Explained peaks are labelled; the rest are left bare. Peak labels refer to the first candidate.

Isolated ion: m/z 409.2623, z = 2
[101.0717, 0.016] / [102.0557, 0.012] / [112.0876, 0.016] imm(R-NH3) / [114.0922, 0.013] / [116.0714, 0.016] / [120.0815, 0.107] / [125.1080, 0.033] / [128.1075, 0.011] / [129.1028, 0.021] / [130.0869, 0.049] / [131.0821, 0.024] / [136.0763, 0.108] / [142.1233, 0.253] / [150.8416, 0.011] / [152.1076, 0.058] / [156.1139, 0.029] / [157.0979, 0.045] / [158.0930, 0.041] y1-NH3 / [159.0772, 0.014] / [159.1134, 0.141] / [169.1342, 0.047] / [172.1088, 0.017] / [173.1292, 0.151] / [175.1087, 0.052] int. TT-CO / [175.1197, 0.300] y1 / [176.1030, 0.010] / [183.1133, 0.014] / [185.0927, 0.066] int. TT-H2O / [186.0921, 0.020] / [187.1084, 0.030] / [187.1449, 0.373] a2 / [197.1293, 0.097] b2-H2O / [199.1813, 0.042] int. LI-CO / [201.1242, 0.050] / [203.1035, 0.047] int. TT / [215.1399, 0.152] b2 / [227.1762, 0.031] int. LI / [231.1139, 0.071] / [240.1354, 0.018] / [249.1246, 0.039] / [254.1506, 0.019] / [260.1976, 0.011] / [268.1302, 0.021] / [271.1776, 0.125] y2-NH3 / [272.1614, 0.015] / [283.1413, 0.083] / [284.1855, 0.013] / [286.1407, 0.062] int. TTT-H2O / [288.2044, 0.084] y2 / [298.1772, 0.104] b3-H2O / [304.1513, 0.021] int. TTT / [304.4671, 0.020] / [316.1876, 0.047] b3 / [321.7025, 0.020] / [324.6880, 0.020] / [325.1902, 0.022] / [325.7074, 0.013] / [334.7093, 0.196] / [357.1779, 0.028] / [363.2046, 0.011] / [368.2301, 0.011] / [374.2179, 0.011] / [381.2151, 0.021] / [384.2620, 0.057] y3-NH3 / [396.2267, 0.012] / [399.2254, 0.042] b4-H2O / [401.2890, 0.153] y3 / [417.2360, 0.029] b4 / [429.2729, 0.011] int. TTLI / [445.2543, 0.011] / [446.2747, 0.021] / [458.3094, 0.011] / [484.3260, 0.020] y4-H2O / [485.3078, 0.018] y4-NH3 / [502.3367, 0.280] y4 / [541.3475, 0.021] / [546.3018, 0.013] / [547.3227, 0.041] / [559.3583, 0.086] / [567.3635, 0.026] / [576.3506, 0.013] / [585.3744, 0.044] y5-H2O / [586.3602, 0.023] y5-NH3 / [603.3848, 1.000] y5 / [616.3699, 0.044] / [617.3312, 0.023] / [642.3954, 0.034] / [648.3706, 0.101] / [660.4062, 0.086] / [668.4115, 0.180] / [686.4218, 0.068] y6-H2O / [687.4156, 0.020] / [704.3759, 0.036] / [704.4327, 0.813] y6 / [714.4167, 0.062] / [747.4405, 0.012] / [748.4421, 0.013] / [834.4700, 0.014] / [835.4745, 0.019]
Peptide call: ITTTLIR
Certainty: 99%
Calculated monoisotopic mass: 816.5069 Da | Precursor mass error: +3.8 ppm | Backbone bonds with an ion: 6 of 6 | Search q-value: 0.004 | Protein: 50S ribosomal protein L17 (rplQ, A0ACC7S1A1) | Residues: 34-40 | Organism: Dolichospermum flos-aquae | Order not fixed by the main ion series: none

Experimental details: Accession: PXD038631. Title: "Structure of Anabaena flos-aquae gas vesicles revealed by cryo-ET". The sample was sourced from Dolichospermum flos-aquae 04-10. Sample conditions: material: purified gas vesicles; treatment: cross-linker DSSO. Digested with trypsin. The instrument was Q Exactive HF, and the fragmentation method was HCD.